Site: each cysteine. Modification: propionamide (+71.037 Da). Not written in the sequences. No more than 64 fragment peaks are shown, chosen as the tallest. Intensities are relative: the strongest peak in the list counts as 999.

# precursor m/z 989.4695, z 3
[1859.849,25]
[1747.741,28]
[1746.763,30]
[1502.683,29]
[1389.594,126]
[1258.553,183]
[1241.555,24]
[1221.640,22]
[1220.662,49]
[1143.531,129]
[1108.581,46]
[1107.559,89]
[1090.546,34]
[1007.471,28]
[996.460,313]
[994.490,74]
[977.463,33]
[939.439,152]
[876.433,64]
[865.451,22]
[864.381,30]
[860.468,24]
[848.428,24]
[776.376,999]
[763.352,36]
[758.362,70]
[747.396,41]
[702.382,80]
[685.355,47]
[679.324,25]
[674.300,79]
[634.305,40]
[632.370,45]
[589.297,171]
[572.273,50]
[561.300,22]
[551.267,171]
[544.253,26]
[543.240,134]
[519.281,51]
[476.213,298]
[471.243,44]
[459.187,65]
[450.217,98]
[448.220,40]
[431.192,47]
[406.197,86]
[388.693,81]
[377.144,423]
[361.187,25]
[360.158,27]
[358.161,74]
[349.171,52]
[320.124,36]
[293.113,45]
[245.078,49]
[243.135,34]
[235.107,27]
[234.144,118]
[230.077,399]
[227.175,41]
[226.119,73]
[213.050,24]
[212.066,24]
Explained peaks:
234.14  y(2) +SK
349.17  y(3) +D
450.22  y(4) +T
551.27  y(5) +T
679.32  y(6) +Q
776.38  y(7) +P
388.69  y(7)^2+
939.44  y(8) +Y
996.46  y(9) +G
1143.53  y(10) +F
572.27  y(10)^2+
1258.55  y(11) +D
1389.59  y(12) +M
1502.68  y(13) +L
1746.76  y(15) +DE
1859.85  y(16) +L
230.08  b(2) +DN
377.14  b(3) +F
476.21  b(4) +V
589.30  b(5) +I
702.38  b(6) +I
865.45  b(7) +Y
994.49  b(8) +E
1107.56  b(9) +L
1220.66  b(10) +L
758.36  y(7)-H2O
212.07  b(2)-H2O
213.05  b(2)-NH3
459.19  b(4)-NH3
685.36  b(6)-NH3
977.46  b(8)-NH3
1090.55  b(9)-NH3
448.22  a(4)
561.30  a(5)
226.12  internal PQ
227.18  internal II
243.14  internal EL
245.08  internal DE
293.11  internal YE
320.12  internal DFG
358.16  internal LDE
360.16  internal LMD
361.19  internal NFV
406.20  internal IYE
471.24  internal ELLD
519.28  internal IIYE
543.24  internal PQTTD
Putative IDs:
#1 DNFVIIYELLDELMDFGYPQTTDSK (0.99)
Theoretical neutral mass: 2965.3943 Da | Cleavages seen: 21 of 24 | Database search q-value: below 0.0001 | Source protein: AP-1 complex subunit mu-1 (AP1M1, Q2KJ81) | Location: 105-129 | Protein's organism: Bos taurus | Observed mass: 2965.387 Da | Residues whose order the peaks leave open: D1-N2, D11-E12, S24-K25

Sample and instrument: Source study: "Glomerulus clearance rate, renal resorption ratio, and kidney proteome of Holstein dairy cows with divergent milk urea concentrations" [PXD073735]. In terms of species, the sample is from Bos taurus. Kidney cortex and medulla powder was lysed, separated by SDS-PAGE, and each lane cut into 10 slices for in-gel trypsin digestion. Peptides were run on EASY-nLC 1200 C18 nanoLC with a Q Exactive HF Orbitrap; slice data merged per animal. Protein cleavage by trypsin. MS used: Q Exactive HF.